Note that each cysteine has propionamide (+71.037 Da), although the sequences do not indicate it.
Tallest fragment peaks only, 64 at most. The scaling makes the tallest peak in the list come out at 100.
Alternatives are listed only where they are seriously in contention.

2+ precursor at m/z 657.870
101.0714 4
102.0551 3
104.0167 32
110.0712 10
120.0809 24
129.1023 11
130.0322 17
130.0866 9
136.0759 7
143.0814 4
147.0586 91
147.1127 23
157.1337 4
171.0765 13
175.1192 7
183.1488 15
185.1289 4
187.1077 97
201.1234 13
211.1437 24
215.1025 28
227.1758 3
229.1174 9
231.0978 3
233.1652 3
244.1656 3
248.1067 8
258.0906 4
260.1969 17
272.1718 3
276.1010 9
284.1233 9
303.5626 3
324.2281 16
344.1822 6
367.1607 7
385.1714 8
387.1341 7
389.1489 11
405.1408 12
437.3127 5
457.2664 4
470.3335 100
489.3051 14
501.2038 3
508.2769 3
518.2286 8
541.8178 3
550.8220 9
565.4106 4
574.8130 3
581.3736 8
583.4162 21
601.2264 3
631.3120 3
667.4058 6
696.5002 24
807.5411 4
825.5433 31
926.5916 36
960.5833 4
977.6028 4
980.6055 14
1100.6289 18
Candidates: {"DVCTELLPLIK": "99%"}
Calculated monoisotopic mass: 1313.7265 Da; Intensity explained: 62%; Protein match: Carbonyl reductase [NADPH] 1 (CBR1, Q3SZD7); Location: 120-130; Protein's organism: Bos taurus; Observed mass: 1313.725 Da; Order not shown by the fragments: D1-V2, P8-L9
Ion assignments:
- E immonium, 102.0551
- y1-H2O, 129.1023
- y1-NH3, 130.0866
- y1, 147.1127
- internal-LP-CO, 183.1488
- a2, 187.1077
- internal-LP, 211.1437
- b2, 215.1025
- internal-LL, 227.1758
- internal-TE, 231.0978
- internal-CT-CO, 248.1067
- internal-CT-H2O, 258.0906
- y2, 260.1969
- internal-CT, 276.1010
- internal-LLP, 324.2281
- internal-TEL, 344.1822
- internal-CTE-H2O, 387.1341
- b3, 389.1489
- internal-CTE, 405.1408
- internal-LLPL, 437.3127
- internal-TELL, 457.2664
- y4, 470.3335
- internal-CTEL, 518.2286
- y9-H2O 2+, 541.8178
- y9 2+, 550.8220
- y5, 583.4162
- b5-H2O, 601.2264
- y6, 696.5002
- y7, 825.5433
- y8, 926.5916
- y9, 1100.6289

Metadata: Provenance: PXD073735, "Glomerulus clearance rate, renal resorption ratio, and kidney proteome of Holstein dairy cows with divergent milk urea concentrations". The specimen is from Bos taurus. Protease: trypsin. Measured on Q Exactive HF.